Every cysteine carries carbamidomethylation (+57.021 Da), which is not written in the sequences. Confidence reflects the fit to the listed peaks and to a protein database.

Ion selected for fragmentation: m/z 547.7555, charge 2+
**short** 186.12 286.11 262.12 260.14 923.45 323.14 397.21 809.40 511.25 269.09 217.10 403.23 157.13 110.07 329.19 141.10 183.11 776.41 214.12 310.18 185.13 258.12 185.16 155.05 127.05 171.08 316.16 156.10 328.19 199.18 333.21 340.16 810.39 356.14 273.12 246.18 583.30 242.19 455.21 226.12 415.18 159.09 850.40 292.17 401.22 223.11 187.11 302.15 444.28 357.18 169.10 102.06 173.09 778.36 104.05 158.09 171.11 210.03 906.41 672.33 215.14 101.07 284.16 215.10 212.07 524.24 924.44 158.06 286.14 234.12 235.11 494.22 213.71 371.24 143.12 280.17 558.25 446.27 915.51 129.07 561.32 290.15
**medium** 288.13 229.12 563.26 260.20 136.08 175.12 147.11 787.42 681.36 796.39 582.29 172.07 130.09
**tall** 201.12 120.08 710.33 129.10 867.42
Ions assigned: imm(F) 120.08 | b2-NH3 155.05 | y1-NH3 158.09 | b2 172.07 | y1 175.12 | a3 258.12 | b3-NH3 269.09 | y2-NH3 273.12 | b3 286.11 | y2 290.15 | y3 403.23 | y4 563.26 | y5 710.33 | y6 809.40 | y7-NH3 906.41 | y7 923.45
Candidates, best first:
1. GNNVFCLDR 0.99
Calculated monoisotopic mass: 1093.4975 Da | Mass error: -0.9 ppm | Backbone bonds with an ion: 7 of 8 | Neutral mass: 1093.496 Da

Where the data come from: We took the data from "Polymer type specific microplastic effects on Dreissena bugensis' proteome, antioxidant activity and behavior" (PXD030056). The sample derives from Dreissena rostriformis bugensis. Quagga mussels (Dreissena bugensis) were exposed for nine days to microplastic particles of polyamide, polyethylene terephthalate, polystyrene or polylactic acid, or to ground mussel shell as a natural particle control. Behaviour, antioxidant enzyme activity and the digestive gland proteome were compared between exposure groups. Digestive gland lysed in urea/thiourea/CHAPS buffer, sonicated, reduced, alkylated and trypsin-digested in solution; nano-LC on PepMap C18 (50 cm) with 170 min gradient; Q Exactive HF-X data-dependent acquisition, top 15. Sample conditions: material: digestive gland. Protease for the digest: trypsin. Instrument: Q Exactive HF-X.